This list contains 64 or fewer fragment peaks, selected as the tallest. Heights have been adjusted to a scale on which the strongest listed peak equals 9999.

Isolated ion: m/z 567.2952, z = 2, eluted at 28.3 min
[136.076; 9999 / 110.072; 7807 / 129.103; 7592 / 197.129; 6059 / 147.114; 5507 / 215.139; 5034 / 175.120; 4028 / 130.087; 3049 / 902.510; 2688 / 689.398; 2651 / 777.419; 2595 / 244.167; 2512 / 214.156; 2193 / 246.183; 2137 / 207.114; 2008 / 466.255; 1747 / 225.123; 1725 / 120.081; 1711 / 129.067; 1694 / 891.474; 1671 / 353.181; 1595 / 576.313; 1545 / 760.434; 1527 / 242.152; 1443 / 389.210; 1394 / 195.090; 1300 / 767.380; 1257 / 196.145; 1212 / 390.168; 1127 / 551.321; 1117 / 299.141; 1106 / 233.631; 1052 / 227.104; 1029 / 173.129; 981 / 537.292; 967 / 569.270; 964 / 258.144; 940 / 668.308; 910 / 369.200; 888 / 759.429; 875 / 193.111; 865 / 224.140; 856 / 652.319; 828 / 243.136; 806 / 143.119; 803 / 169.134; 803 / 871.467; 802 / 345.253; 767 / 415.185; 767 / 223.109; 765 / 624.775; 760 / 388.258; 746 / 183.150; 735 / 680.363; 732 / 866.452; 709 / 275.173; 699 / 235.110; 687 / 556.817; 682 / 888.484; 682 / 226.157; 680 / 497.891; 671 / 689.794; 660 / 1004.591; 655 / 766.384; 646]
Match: EINPEYLQK (confident)
Calculated mass: 1132.5764 Da
Order not shown by the fragments: E1-I2
What each peak is: 129.103 = y1-H2O, 130.087 = y1-NH3, 136.076 = immonium Y, 147.114 = y1, 215.139 = a2, 225.123 = b2-H2O, 243.136 = b2, 258.144 = y2-NH3, 275.173 = y2, 388.258 = y3, 389.210 = y6 2+, 390.168 = internal PEY, 551.321 = y4, 680.363 = y5, 777.419 = y6

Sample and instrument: Enzyme: trypsin. Fragmentation = HCD.